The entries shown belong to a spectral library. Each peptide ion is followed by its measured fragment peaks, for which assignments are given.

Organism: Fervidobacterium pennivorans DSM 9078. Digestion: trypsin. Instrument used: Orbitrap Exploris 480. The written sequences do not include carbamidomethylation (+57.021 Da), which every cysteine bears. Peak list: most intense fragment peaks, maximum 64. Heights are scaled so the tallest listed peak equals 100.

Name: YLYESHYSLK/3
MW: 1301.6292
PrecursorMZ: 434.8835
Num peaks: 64
120.08 14
129.07 2
129.10 16 y1-18
130.09 9 y1-17
136.08 100 Y immonium
143.12 1
147.04 2
147.11 11 y1
157.13 4
158.09 3
173.09 2
175.12 12
185.13 1
197.13 2
201.09 3
215.14 2
225.10 3 internal SH
226.54 3
229.13 3
235.11 10
242.11 1
249.16 22 a2
253.12 5
260.20 1 y2
265.12 7 internal YE-28
275.14 2
277.15 3 b2
293.11 3 internal YE
316.11 2
324.18 1 y5^2
345.23 2
347.23 3 y3
354.14 2 internal ESH
359.20 2
367.69 2 y6^2
375.24 2
388.16 2 internal SHY
390.21 1
402.25 1
417.21 2
423.21 2 y7-18^2
425.74 2
472.21 1
474.27 3
490.27 2
506.27 2
510.29 4 y4
513.75 4 y8^2
517.20 2 internal YESH
533.29 2
570.28 2
587.35 5
588.37 2
605.29 6
619.36 3
647.35 3 y5
658.29 3
686.35 2
699.30 1
734.38 9 y6
772.33 2
845.42 2 y7-18
863.42 9 y7
1026.49 2 y8
Assignment confidence: 99%

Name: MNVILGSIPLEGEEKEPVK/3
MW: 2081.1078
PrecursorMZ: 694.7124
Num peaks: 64
120.08 25
129.10 35 y1-18
130.09 7 y1-17
133.06 6
136.08 25
147.11 19 y1
157.13 5
159.09 6
171.11 8 internal LG
173.13 10 internal SI-28
175.12 12
183.15 13 internal IP-28
185.13 8
185.17 12 internal VI-28
186.12 9 internal NV-28
199.18 11 internal IL-28
201.07 11
201.12 5 internal SI
211.14 10 internal IP
213.16 8 internal VI
214.12 9 internal NV
218.10 6 a2
226.56 17
227.18 11 internal IL
229.06 10 b2-17
240.13 21 internal EK-18
246.09 100 b2
258.15 18 internal EK
294.18 6
298.21 5
300.13 6
325.22 9 y3-18
327.20 6 internal NVI
330.11 5
340.19 6 internal PLE
343.23 22 y3
345.16 54 b3
353.22 16
365.22 7
371.23 9 internal ILGS
401.15 6
413.22 12
458.25 8 b4
471.31 21
627.83 62 y11^2
684.39 6
686.83 5
756.40 11 y14^2
783.39 8
812.94 11 y15^2
822.44 5
830.46 5
869.49 5 y16^2
894.42 8
912.43 17
915.48 23 y8
919.41 6
936.48 8
942.49 5
1044.52 16 y9
1108.55 7
1157.61 9 y10
1254.66 92 y11
1511.79 6 y14
Assignment confidence: 99%

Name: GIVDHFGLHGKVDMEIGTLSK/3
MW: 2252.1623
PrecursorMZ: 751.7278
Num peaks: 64
120.08 22 F immonium
129.10 77 y1-18
130.09 20 y1-17
136.08 20
143.12 100 a2
147.11 38 y1
171.11 48 b2
175.12 24
186.12 15 internal GK
201.12 12 internal LS
216.13 12 y2-18
226.54 28
232.14 14
233.17 11
234.14 46 y2
244.17 13
245.08 14
253.09 15 internal DH
328.11 15
347.23 14 y3
361.19 10
376.18 38
494.27 12 a5
496.26 10
505.30 25 y5
522.27 12 b5
553.29 12
581.31 16 b11^2
618.39 16
621.33 17
623.66 14
630.85 9 b12^2
662.01 10 y18^3
669.33 16 b6
688.36 11 b13^2
695.36 29
707.87 9 y13^2
708.36 11
723.39 10
734.42 26
735.43 10
743.39 9
747.41 9
792.92 10 y15^2
793.42 14 y15^2 isotope
818.40 13 b15^2
839.44 21 b8
866.46 23 y16^2
874.93 9
875.43 13
878.47 19 y8
919.54 17
934.99 18 y17^2
945.48 11
954.47 9
976.50 18 b9
991.52 9
992.50 26 y18^2
993.49 50 y9
1033.52 13 b10
1042.04 22 y19^2
1064.57 32
1092.56 31 y10
1277.69 19 y12
Assignment confidence: 99%

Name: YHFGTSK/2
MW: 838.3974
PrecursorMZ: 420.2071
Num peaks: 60
120.08 52 F immonium
129.07 3
129.09 1
129.10 20 y1-18
130.09 4 y1-17
136.08 9 Y immonium
147.11 4 y1
158.09 1
166.06 5
175.12 22
177.10 100
191.12 4
200.10 3
203.12 1
205.10 43
216.13 2 y2-18
219.11 2
226.54 7
226.58 1
228.11 2
231.11 2
234.15 4 y2
239.12 1
253.15 3
255.15 1
260.14 1
273.14 5 a2
276.13 4
281.66 14
284.10 5
285.14 2
286.19 3
288.13 1
301.13 10 b2
301.17 1
303.21 4
317.18 20 y3-18
338.68 10 y6^2
374.21 1 y4-18
390.71 4
392.22 4 y4
401.71 2
402.70 2
425.20 1
434.26 10
490.25 1
505.30 8
521.27 1 y5-18
524.26 1
539.29 9 y5
545.29 3
562.31 47
582.31 3
599.29 2
603.33 1
616.32 4
633.35 64
634.22 1
676.34 3 y6
713.34 5
Assignment confidence: 99%